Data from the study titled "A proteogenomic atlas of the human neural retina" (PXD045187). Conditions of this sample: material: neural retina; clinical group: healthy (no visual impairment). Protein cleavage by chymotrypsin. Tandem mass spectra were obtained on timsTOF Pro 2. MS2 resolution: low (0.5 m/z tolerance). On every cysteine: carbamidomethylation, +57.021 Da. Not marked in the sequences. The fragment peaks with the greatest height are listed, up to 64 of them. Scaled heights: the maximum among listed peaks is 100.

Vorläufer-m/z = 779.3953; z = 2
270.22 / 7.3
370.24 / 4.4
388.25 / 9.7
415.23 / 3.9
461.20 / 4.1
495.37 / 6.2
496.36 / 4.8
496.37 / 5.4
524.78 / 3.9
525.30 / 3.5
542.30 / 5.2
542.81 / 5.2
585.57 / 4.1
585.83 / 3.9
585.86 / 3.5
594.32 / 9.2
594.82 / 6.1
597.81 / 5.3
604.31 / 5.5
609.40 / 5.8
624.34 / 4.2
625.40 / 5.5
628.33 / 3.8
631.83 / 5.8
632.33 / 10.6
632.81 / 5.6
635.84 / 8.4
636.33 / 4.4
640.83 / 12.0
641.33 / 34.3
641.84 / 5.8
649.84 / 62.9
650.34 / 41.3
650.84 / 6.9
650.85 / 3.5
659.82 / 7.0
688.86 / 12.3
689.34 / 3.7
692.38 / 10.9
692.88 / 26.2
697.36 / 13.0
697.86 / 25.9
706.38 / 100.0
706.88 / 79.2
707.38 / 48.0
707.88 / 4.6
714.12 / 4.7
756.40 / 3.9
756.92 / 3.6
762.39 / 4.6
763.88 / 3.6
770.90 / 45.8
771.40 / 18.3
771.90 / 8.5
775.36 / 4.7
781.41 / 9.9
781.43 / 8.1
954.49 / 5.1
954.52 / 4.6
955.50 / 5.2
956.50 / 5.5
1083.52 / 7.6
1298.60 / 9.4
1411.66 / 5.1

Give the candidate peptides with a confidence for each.
RLPKNETDESQIQ (0.99)

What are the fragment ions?
270.22 (b2), 370.24 (y3-18), 388.25 (y3), 495.37 (b4), 604.31 (y5), 609.40 (b5), 635.84 (y11-18^2+), 640.83 (b11-18^2+), 649.84 (b11^2+), 692.38 (y12-18^2+), 697.36 (b12-18^2+), 706.38 (b12^2+), 954.49 (b8), 1083.52 (b9), 1298.60 (b11), 1411.66 (b12)

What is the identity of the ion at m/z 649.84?
Peak m/z 649.84 -> b11^2+: the first 11 residues (RLPKNETDESQ), charge 2+.

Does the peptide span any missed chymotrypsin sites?
It has none.

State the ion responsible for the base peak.
The peak at m/z 706.38 is assigned to b12^2+, which represents the first 12 residues (RLPKNETDESQI), charge 2+.

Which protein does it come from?
Complexin-3 (CPLX3, Q8WVH0), residues 81 to 93.